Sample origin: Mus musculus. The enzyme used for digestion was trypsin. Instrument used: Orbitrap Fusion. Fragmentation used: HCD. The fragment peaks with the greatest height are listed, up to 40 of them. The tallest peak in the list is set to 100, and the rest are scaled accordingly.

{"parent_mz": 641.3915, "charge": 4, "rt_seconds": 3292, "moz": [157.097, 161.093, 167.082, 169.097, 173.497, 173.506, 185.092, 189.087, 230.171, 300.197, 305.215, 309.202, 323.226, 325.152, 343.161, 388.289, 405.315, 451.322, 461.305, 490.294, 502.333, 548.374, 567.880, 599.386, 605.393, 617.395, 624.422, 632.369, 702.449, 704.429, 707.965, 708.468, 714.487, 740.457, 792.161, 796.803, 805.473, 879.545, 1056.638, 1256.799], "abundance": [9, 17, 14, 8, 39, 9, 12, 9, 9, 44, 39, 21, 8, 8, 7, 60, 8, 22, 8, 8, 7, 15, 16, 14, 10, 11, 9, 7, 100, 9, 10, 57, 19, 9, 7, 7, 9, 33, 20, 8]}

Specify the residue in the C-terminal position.
Lysine [K].

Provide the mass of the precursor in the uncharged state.
By the relation M = (m/z − 1.00728) × 4, M is 2561.537 Da.

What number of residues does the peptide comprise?
A total of 17 residues.

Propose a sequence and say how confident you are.
TSPSK(tmtpro)PSSAPALK(tmtpro)PGPK(tmtpro), near certain, 99%

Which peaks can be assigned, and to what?
y1 at 451.322, y2 at 548.374, y3 at 605.393, y4 at 702.449, y5^2 at 567.880, y6^2 at 624.422, y8^2 at 708.468, y12^2 at 879.545, y15^3 at 792.161, b2 at 189.087, b5 at 805.473, a2 at 161.093, internal SP-CO at 157.097, internal SP-H2O at 167.082, internal AP at 169.097, internal SP at 185.092, internal PSSA at 343.161, internal PSK(tmtpro)-H2O at 599.386, internal PSK(tmtpro) at 617.395, internal SPSK(tmtpro) at 704.429, internal PALK(tmtpro) at 714.487, cleaved tag at 305.215

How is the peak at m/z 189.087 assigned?
At m/z 189.087 the ion is b2, which denotes the first 2 residues (TS), charge 1+.